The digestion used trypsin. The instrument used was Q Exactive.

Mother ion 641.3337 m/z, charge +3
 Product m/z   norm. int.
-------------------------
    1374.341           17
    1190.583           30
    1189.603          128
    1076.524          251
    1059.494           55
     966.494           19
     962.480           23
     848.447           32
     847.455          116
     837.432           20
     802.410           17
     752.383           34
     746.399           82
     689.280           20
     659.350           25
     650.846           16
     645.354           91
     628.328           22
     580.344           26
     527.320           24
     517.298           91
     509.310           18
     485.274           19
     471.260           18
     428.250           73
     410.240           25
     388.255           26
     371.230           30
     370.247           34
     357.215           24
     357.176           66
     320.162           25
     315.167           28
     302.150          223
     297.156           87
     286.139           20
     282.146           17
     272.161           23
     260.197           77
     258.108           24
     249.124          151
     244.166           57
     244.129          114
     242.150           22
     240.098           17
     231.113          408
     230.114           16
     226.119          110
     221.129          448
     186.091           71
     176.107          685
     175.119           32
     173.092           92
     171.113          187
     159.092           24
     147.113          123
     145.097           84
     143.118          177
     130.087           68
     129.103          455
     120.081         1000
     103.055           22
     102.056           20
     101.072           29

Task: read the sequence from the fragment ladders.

From precursor m/z 641.3337 and charge 3+, the neutral mass comes to 1920.979 Da.

y series, read from the C-terminus, beginning at water plus a proton (19.018):
y1 147.113: +128.095 = K
y2 260.197: +113.084 = L/I
y3 388.255: +128.058 = Q
y4 517.298: +129.043 = E
y5 645.354: +128.056 = Q
y6 746.399: +101.045 = T
y7 847.455: +101.056 = T
y8 962.480: +115.025 = D
y9 1076.524: +114.044 = N
y10 1189.603: +113.079 = L/I
Remaining mass between the last y ion and MH+: 732.38 = a gap, left open

b fragments, read from the N-terminus, starting with one proton (1.007):
b2 249.124: +248.117 = a gap that may be F + T (this step gives no order)
b3 320.162: +71.038 = A

The complement of y 1189.603 lies 413.23 from b 320.162: a gap, left open

These singly charged ions give only part of the sequence: [gap 248.117]A[gap 413.23]LNDTTQEQLK. Each L may be isoleucine.

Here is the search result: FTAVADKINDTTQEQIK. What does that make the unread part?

The gap of 248.117 is FT, calculated 248.116.
The gap of 413.23 is VADK, calculated 413.227.
Its calculated mass is 1920.979 Da, and the precursor gives 1920.979.

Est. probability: 99%
Labelled peaks:
  147.113 y_1
  260.197 y_2
  388.255 y_3
  517.298 y_4
  645.354 y_5
  746.399 y_6
  847.455 y_7
  962.480 y_8
  1076.524 y_9
  1189.603 y_10
  659.350 y_11++
  752.383 y_13++
  837.432 y_15++
  249.124 b_2
  320.162 b_3
  129.103 y_1-H2O
  130.087 y_1-NH3
  370.247 y_3-H2O
  371.230 y_3-NH3
  628.328 y_5-NH3
  1059.494 y_9-NH3
  650.846 y_11-NH3++
  231.113 b_2-H2O
  302.150 b_3-H2O
  221.129 a_2
  143.118 internal AV-CO
  145.097 internal TA-CO
  171.113 internal AV
  173.092 internal TA
  230.114 internal TQ
  240.098 internal QE-H2O
  242.150 internal QI
  244.129 internal DK
  258.108 internal QE
  272.161 internal TAV
  286.139 internal VAD
  315.167 internal ADK
  357.176 internal AVAD
  357.215 internal DKI
  428.250 internal ADKI
  101.072 imm. Q
  102.056 imm. E
  120.081 imm. F